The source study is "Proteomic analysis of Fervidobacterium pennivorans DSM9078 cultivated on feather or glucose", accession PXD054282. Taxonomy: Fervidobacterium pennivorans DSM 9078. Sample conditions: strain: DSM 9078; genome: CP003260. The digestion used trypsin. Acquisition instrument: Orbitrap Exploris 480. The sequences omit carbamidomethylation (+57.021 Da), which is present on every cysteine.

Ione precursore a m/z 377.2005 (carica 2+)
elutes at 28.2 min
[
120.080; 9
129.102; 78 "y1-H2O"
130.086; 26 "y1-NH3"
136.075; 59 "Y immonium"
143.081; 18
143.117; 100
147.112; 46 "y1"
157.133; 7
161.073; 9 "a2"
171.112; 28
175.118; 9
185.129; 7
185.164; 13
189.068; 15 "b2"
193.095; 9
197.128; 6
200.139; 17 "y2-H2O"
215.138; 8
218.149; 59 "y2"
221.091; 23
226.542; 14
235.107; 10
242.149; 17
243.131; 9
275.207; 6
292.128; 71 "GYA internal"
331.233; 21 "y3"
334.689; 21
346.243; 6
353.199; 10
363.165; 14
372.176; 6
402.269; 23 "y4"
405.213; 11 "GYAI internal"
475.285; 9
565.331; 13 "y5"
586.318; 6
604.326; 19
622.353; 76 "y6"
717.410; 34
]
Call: MGYAIAK (near certain)
Chemical formula: C34H56N8O9S
Calculated mass: 752.3891 Da
Error: -3.5 ppm
From protein: Coenzyme A biosynthesis bifunctional protein CoaBC (coaBC, H9UDH5)
Residues: 210-216
Taxon: Fervidobacterium pennivorans
Observed mass: 752.386 Da
Order taken from the database: none
Further peaks fit a co-eluting peptide: AVAAVLEEAKK, charge 3, m/z 376.89; its peaks: 171.11 (b2), 242.15 (b3), 275.21 (y2), 346.24 (y3), 475.29 (y4), 604.33 (y5), 717.41 (y6)